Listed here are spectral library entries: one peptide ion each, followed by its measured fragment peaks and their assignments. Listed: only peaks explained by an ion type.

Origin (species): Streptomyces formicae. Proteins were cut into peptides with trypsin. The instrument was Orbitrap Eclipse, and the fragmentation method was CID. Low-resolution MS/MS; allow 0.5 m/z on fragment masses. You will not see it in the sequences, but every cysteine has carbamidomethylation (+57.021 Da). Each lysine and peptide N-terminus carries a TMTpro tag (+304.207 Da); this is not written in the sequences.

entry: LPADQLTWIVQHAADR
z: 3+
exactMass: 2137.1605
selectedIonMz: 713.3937
mz: [361.16, 398.75, 418.30, 419.35, 432.26, 455.14, 522.38, 548.33, 569.29, 570.28, 586.38, 598.73, 606.34, 655.35, 671.96, 680.38, 697.38, 698.30, 701.48, 796.44, 797.48, 829.51, 830.40, 853.95, 861.29, 889.59, 909.50, 910.54, 924.94, 942.63, 943.51, 983.01, 1025.59, 1043.61, 1044.58, 1095.60, 1096.62, 1196.67, 1197.53, 1229.77, 1342.84]
ab: [12, 10, 55, 6, 27, 12, 42, 19, 58, 11, 17, 16, 100, 10, 10, 10, 56, 15, 44, 92, 28, 44, 9, 18, 11, 24, 54, 20, 6, 29, 6, 36, 39, 33, 5, 48, 18, 34, 8, 9, 10]
assignment: ["y3", "y7^2", "b1", "b1+i", "y4", "y8^2", "b7^2", "y9^2", "y5", "y5+i", "b3", "y10^2", "b8-18^2", "y11^2", "b9^2", "y6-17", "y6", "y6+i", "b4", "y7", "y7+i", "b5", "b5+i", "b12^2", "y15^2", "b13^2", "y8", "y8+i", "b14^2", "b6", "b6+i", "b15^2", "b7-18", "b7", "b7+i", "y9", "y9+i", "y10", "y10+i", "b8", "b9"]
Chance of being right: 99%

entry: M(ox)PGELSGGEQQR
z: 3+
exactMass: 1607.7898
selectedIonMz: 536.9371
mz: [175.07, 286.13, 303.21, 381.12, 431.28, 437.56, 452.23, 459.17, 468.19, 487.70, 502.24, 525.14, 560.26, 589.84, 617.30, 618.33, 674.31, 675.34, 717.76, 735.39, 736.32, 761.37, 762.30, 848.49, 849.33, 874.42, 875.47, 935.41]
ab: [9, 3, 12, 16, 11, 33, 39, 36, 42, 34, 19, 100, 8, 13, 25, 4, 51, 14, 9, 55, 7, 57, 12, 14, 4, 7, 4, 4]
assignment: ["y1", "y2-17", "y2", "y7^2", "y3", "y8^2", "b1", "b6-18^2", "b6^2", "b7-18^2", "y9^2", "b8^2", "y4", "b9^2", "y5", "y5+i", "y6", "y6+i", "b11^2", "b4", "b4+i", "y7", "y7+i", "b5", "b5+i", "y8", "y8+i", "b6"]
Chance of being right: 99%

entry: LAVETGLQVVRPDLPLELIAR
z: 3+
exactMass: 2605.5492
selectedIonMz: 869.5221
mz: [390.30, 418.30, 419.30, 472.28, 473.30, 489.35, 490.33, 588.43, 589.35, 717.45, 718.42, 811.54, 818.53, 841.96, 875.48, 898.50, 924.64, 946.06, 988.57, 989.63, 1010.58, 1060.05, 1068.59, 1095.59, 1116.57, 1117.57, 1125.14, 1136.64, 1137.68, 1215.73, 1216.62, 1217.16]
ab: [7, 20, 4, 17, 5, 16, 3, 13, 4, 16, 8, 11, 5, 60, 8, 9, 100, 30, 7, 4, 16, 24, 47, 70, 6, 4, 21, 25, 22, 11, 8, 35]
assignment: ["a1", "b1", "b1+i", "y4", "y4+i", "b2", "b2+i", "b3", "b3+i", "b4", "b4+i", "y7", "b5", "b13^2", "b6", "b14^2", "y8", "y17^2", "b7", "b7+i", "y18^2", "y19^2", "b17^2", "y20^2", "b8", "b8+i", "b18^2", "y10", "y10+i", "b9", "b9+i", "b20^2"]
Chance of being right: 99%

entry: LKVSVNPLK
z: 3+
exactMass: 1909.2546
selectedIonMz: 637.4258
mz: [331.21, 388.26, 418.31, 425.78, 451.32, 452.28, 475.35, 518.83, 559.40, 564.44, 568.36, 625.65, 631.67, 643.51, 661.44, 662.43, 730.50, 746.98, 775.60, 776.51, 874.68, 961.61, 962.70, 1060.70, 1135.80, 1136.79, 1249.81, 1250.70]
ab: [2, 3, 5, 6, 16, 2, 18, 18, 9, 5, 34, 100, 7, 4, 37, 10, 9, 7, 21, 4, 5, 7, 3, 2, 2, 1, 3, 1]
assignment: ["y3^2", "y4^2", "b1", "b2^2", "y1", "y1+i", "b3^2", "b4^2", "b5-18^2", "y2", "b5^2", "b6^2", "prec-18^3", "y3-18", "y3", "y3+i", "b8^2", "y8^2", "y4", "y4+i", "y5", "y6", "y6+i", "y7", "b5", "b5+i", "b6", "b6+i"]
Chance of being right: 99%

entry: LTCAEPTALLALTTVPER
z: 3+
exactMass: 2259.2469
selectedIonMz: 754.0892
mz: [401.21, 402.19, 500.32, 601.39, 602.31, 631.34, 651.38, 687.92, 702.42, 723.43, 780.44, 815.48, 816.46, 830.95, 879.47, 880.46, 886.48, 922.05, 999.63, 1000.62]
ab: [48, 17, 45, 20, 8, 16, 4, 16, 19, 30, 23, 10, 6, 27, 8, 5, 8, 100, 4, 3]
assignment: ["y3", "y3+i", "y4", "y5", "y5+i", "b9^2", "a3", "b10^2", "y6", "b11^2", "b12^2", "y7", "y7+i", "b13^2", "b5", "b5+i", "y8", "y17^2", "y9", "y9+i"]
Chance of being right: 99%